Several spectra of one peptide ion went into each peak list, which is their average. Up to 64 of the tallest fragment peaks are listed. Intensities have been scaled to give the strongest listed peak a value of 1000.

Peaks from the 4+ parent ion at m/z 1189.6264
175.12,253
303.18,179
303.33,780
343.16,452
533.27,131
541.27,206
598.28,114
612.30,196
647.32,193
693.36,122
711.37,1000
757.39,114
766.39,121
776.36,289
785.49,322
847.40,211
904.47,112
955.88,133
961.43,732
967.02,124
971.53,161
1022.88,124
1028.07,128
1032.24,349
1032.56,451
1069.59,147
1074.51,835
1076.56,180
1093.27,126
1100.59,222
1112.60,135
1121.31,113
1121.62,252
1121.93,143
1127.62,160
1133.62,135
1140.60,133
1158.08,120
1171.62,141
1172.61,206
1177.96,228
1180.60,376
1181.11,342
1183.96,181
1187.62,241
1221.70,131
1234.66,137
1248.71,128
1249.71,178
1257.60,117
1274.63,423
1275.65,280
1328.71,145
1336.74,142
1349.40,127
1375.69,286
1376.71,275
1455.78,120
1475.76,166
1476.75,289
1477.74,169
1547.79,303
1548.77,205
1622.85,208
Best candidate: VGADPTGLPFN(deam)SVIALELHGGKPLSPLVN(deam)AGAIATTSLINAENTEQR (0.90)
Modifications: deamidation on N11 and deamidation on N29
Chemical formula: C209H340N56O70
Calculated monoisotopic mass: 4754.4767 Da
Order not fixed by the main ion series: V1-D4, P5-T6, P9-H19, G20-A32, T44-E45
Fragment ions:
175.12,253 "y(1)"
303.18,179 "y(2)"
303.33,780 "unassigned"
343.16,452 "b(4)"
533.27,131 "y(4)"
541.27,206 "b(6)"
598.28,114 "b(7)"
612.30,196 "unassigned"
647.32,193 "y(5)"
693.36,122 "b(8)-H2O"
711.37,1000 "b(8)"
757.39,114 "unassigned"
766.39,121 "unassigned"
776.36,289 "y(6)"
785.49,322 "unassigned"
847.40,211 "y(7)"
904.47,112 "unassigned"
955.88,133 "unassigned"
961.43,732 "y(8)"
967.02,124 "b(19) 2+"
971.53,161 "unassigned"
1022.88,124 "unassigned"
1028.07,128 "unassigned"
1032.24,349 "unassigned"
1032.56,451 "b(32) 3+"
1069.59,147 "unassigned"
1074.51,835 "y(9)"
1076.56,180 "unassigned"
1093.27,126 "unassigned"
1100.59,222 "unassigned"
1112.60,135 "unassigned"
1121.31,113 "unassigned"
1121.62,252 "unassigned"
1121.93,143 "unassigned"
1127.62,160 "b(35) 3+"
1133.62,135 "y(22)-H2O 2+"
1140.60,133 "unassigned"
1158.08,120 "unassigned"
1171.62,141 "unassigned"
1172.61,206 "unassigned"
1177.96,228 "unassigned"
1180.60,376 "unassigned"
1181.11,342 "unassigned"
1183.96,181 "unassigned"
1187.62,241 "y(10)"
1221.70,131 "unassigned"
1234.66,137 "unassigned"
1248.71,128 "unassigned"
1249.71,178 "unassigned"
1257.60,117 "y(11)-NH3"
1274.63,423 "y(11)"
1275.65,280 "unassigned"
1328.71,145 "unassigned"
1336.74,142 "unassigned"
1349.40,127 "unassigned"
1375.69,286 "y(12)"
1376.71,275 "y(12) iso1"
1455.78,120 "unassigned"
1475.76,166 "b(30)-NH3 2+"
1476.75,289 "y(13)"
1477.74,169 "y(13) iso1"
1547.79,303 "y(14)"
1548.77,205 "y(14) iso1"
1622.85,208 "unassigned"

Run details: Sample organism: Escherichia coli. Fragmentation method: HCD.